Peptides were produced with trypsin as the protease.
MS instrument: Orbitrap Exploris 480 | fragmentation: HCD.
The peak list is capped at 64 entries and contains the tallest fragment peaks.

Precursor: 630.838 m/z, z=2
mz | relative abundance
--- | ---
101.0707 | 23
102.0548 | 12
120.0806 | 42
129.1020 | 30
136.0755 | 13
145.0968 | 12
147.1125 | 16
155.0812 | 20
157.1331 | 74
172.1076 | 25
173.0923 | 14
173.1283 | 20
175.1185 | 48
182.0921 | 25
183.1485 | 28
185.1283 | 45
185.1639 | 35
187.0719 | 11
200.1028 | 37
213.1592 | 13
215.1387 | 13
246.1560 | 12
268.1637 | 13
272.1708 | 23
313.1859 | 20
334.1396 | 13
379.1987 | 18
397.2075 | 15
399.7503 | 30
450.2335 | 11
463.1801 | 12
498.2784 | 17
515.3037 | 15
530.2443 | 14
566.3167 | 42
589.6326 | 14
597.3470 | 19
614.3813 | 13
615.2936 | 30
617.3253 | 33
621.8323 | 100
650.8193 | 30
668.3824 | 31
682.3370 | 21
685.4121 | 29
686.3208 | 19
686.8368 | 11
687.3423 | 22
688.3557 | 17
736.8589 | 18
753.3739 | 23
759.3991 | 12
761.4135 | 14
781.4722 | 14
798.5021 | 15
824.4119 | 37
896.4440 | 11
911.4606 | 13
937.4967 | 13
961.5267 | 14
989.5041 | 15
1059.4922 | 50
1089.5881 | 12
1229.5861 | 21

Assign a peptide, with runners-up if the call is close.
EGFELAVSRPR, very strong, 99%

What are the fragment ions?
102.0548 -> a1, 120.0806 -> immonium F, 175.1185 -> y1, 187.0719 -> b2, 272.1708 -> y2, 334.1396 -> b3, 399.7503 -> y7 2+, 463.1801 -> b4, 498.2784 -> y4-NH3, 515.3037 -> y4, 566.3167 -> y10 2+, 597.3470 -> y5-NH3, 614.3813 -> y5, 621.8323 -> prec-H2O 2+, 668.3824 -> y6-NH3, 685.4121 -> y6, 781.4722 -> y7-NH3, 798.5021 -> y7, 989.5041 -> b9
Likely interfering peptide: ALAGM(ox)AEC(cam)MIAANQHQR (3+), giving 185.1283 -> b2, 313.1859 -> b4, 682.3370 -> y5, 753.3739 -> y6, 824.4119 -> y7, 937.4967 -> y8